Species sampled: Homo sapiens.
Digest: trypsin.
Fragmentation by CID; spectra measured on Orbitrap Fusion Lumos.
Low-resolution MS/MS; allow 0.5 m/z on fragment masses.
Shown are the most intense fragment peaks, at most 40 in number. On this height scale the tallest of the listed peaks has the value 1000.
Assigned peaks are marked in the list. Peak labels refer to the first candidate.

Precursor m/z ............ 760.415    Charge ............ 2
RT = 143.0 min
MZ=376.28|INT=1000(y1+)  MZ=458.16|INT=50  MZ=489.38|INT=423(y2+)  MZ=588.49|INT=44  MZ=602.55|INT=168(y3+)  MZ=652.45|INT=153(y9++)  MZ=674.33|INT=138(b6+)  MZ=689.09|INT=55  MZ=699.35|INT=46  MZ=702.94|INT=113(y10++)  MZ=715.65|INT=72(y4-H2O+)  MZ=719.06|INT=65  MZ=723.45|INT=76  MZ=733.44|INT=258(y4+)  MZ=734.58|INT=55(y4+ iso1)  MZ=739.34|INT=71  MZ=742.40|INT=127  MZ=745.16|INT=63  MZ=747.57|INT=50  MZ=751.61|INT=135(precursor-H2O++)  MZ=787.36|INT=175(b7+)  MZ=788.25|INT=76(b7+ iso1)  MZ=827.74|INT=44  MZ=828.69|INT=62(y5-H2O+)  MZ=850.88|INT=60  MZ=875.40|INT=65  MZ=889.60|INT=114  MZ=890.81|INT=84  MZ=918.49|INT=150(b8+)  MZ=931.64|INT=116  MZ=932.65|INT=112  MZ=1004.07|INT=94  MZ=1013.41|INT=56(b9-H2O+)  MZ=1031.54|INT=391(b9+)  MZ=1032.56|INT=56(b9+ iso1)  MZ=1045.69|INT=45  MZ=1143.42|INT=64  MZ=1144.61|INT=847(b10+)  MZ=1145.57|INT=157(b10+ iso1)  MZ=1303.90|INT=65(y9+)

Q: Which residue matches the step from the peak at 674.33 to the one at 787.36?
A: The two peaks differ by 113.03; this matches leucine or isoleucine (L/I), residue mass 113.08.

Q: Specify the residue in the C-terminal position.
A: K, lysine.

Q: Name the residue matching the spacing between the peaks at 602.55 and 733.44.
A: The difference is 130.89, which corresponds to methionine (M), residue mass 131.04.

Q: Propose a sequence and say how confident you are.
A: DTLDNDIMLIK(+229.16)
Reliability: almost certain

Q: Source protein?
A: Trypsin-3 (PRSS3, P35030), residues 159 to 169.

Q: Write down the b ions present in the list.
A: b6, b7, b8, b9 and b10.